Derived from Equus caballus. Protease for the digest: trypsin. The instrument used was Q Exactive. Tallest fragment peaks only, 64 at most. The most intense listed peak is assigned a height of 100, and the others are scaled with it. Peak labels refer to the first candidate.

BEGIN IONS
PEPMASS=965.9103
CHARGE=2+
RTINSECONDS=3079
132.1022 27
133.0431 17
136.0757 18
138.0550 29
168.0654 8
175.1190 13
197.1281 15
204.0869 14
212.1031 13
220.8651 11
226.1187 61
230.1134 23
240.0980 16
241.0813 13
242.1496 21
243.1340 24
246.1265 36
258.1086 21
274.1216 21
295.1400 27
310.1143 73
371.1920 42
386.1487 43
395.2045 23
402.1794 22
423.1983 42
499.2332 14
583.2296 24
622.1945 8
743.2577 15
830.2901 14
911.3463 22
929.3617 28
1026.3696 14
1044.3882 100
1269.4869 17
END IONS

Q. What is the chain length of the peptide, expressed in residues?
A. Residue count: 16.

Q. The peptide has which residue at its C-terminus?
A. The residue is leucine or isoleucine (L/I).

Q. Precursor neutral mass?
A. 1929.806 Da, the result of (m/z minus 1.00728) times 2.

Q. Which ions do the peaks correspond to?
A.
| m/z | ion |
|---|---|
| 132.10 | y1 |
| 133.04 | imm(C(cam)) |
| 226.12 | internal-PQ |
| 230.11 | internal-QE-CO |
| 240.10 | internal-QE-H2O |
| 242.15 | internal-LQ |
| 243.13 | y2-H2O |
| 246.13 | internal-IC[Carbamidomethyl]-CO |
| 258.11 | internal-QE |
| 274.12 | internal-IC[Carbamidomethyl] |
| 310.11 | b3 |
| 371.19 | y3-H2O |
| 386.15 | internal-PQC[Carbamidomethyl] |
| 395.20 | a4 |
| 402.18 | internal-QC[Carbamidomethyl]L |
| 423.20 | b4 |
| 499.23 | internal-PQC[Carbamidomethyl]L |
| 583.23 | b5 |
| 743.26 | b6 |
| 830.29 | b7 |
| 911.35 | b8-H2O |
| 929.36 | b8 |
| 1026.37 | b9-H2O |
| 1044.39 | b9 |
| 1269.49 | b11 |

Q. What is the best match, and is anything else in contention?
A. N[Deamidated]GHIC[Carbamidomethyl]C[Carbamidomethyl]SVDPQC[Carbamidomethyl]LQEL, probability 98%

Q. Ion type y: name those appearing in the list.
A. y1.

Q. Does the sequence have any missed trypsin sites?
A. No missed sites.

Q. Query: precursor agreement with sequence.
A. Calculated m/z: 965.9082; error: +2.1 ppm.

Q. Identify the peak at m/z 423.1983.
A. That peak, m/z 423.1983, is b4: the first 4 residues (NGHI), charge 1+.